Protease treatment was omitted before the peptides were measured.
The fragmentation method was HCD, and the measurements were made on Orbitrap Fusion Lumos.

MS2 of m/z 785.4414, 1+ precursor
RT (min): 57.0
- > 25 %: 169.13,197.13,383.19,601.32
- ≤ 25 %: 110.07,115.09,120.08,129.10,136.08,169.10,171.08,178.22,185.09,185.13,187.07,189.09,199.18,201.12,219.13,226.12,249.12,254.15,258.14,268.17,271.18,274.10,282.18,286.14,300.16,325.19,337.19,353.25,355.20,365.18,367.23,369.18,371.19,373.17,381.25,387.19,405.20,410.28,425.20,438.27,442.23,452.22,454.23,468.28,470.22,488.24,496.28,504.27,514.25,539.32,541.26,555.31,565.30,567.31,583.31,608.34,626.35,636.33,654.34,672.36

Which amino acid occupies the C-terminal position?
L/I = leucine or isoleucine.

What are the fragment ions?
y(2)	219.13
y(4)	405.20
y(5)	504.27
y(6)	601.32
y(7)	672.36
b(2)	185.13
b(3)	282.18
b(4)	381.25
b(5)	438.27
b(6)	567.31
b(7)	654.34
y(2)-H2O	201.12
y(4)-H2O	387.19
y(6)-H2O	583.31
b(7)-H2O	636.33
a(4)	353.25
a(5)	410.28
a(6)	539.32
a(7)	626.35
AP internal	169.10
PV-CO internal	169.13
GE internal	187.07
PV internal	197.13
PVG internal	254.15
APV internal	268.17
GES internal	274.10
VGE internal	286.14
APVG internal	325.19
VGES internal	373.17
PVGE internal	383.19
PVGES internal	470.22

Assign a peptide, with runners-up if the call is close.
IAPVGESL
Certainty: very high

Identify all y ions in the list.
y2, y4, y5, y6 and y7.

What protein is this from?
DnaJ homolog subfamily C member 15 (DNAJC15, Q9Y5T4), residues 7 to 14.

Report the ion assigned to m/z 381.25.
m/z: 381.25 | Ion: b(4) | Description: the first 4 residues (IAPV), charge 1+